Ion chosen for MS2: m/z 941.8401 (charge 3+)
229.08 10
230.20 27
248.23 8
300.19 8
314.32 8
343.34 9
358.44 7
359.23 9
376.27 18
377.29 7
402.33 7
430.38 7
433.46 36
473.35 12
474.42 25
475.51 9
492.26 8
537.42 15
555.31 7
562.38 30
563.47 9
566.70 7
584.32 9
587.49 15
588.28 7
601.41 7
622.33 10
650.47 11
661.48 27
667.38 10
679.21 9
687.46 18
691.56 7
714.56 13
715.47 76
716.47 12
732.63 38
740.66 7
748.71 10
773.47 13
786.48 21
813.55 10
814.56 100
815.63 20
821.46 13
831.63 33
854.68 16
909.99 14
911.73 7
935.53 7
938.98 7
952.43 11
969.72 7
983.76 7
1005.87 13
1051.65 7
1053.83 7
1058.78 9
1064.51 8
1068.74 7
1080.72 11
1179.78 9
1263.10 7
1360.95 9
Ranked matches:
1) (+229.16)-EDIQVPPGNGNIGNMQVVAVEGK(+229.16) (confidence 99%)
Modified residues: a TMT 6/10/11-plex tag on the N-terminus and a TMT 6/10/11-plex tag on K23; Calculated monoisotopic mass: 2822.5002 Da; Precursor mass error: -0.6 ppm; Explained intensity: 58%; Backbone bonds with an ion: 14 of 22; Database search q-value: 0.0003; From protein: Acyl-CoA-binding domain-containing protein 5 (ACBD5, Q5T8D3); Organism: Homo sapiens; Residues the ladder does not order: P7-N9, G10-I12, G13-M15, Q16-V17, V18-A19
Assigned peaks: 359.23 b1, 376.27 y1, 433.46 y2, 474.42 b2, 475.51 b2 isotope, 562.38 y3, 563.47 y3 isotope, 587.49 b3, 661.48 y4, 687.46 a4, 714.56 y5-H2O, 715.47 b4, 716.47 b4 isotope, 732.63 y5 or b12^2, 813.55 y6-H2O, 814.56 b5, 815.63 b5 isotope, 831.63 y6, 911.73 b6, 1005.87 y18^2, 1058.78 y8, 1179.78 b9, 1360.95 y11

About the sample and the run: This one is from Homo sapiens. The peptides come from proteins digested with trypsin. These are HCD spectra acquired on Orbitrap Fusion. Fragment tolerance: 0.5 m/z.